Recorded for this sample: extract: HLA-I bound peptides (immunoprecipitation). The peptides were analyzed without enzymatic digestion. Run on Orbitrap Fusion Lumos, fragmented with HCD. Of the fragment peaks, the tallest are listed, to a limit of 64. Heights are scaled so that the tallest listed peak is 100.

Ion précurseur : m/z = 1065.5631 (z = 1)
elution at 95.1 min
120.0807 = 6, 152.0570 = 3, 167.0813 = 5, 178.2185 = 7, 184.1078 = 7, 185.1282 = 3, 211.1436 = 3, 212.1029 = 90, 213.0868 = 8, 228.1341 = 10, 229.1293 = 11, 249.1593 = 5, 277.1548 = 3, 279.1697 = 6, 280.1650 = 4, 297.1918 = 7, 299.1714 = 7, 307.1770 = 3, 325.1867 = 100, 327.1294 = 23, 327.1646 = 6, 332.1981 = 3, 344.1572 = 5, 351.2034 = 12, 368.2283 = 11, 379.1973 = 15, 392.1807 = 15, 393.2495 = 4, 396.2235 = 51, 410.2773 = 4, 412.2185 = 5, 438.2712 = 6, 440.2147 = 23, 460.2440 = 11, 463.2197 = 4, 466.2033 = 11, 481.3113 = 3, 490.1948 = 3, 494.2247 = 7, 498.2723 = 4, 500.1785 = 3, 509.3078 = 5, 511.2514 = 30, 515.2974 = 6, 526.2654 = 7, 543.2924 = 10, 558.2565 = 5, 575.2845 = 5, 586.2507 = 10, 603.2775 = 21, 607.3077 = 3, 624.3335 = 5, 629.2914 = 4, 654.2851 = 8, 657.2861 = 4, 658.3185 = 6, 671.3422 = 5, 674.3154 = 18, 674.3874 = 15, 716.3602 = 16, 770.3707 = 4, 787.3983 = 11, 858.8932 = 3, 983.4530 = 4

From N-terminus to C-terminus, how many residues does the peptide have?
9 residues in total.

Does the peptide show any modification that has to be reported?
No.

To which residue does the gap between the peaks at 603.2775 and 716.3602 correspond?
The peaks are 113.0827 apart, matching leucine or isoleucine (L/I) with residue mass 113.0841.

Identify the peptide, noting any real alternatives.
  IYDPNLAFL	0.99

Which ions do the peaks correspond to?
120.0807 [imm. F]; 249.1593 [a2]; 277.1548 [b2]; 279.1697 [y2]; 332.1981 [y3-H2O]; 392.1807 [b3]; 575.2845 [a5]; 586.2507 [b5-NH3]; 603.2775 [b5]; 674.3874 [y6]; 716.3602 [b6]; 770.3707 [b7-NH3]; 787.3983 [b7]

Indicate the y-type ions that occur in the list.
y2 and y6.

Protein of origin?
1-phosphatidylinositol 4,5-bisphosphate phosphodiesterase gamma-2 (PLCG2, P16885), residues 1124 to 1132.

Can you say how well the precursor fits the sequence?
theoretical_mz=1065.5615; error=+1.5 ppm.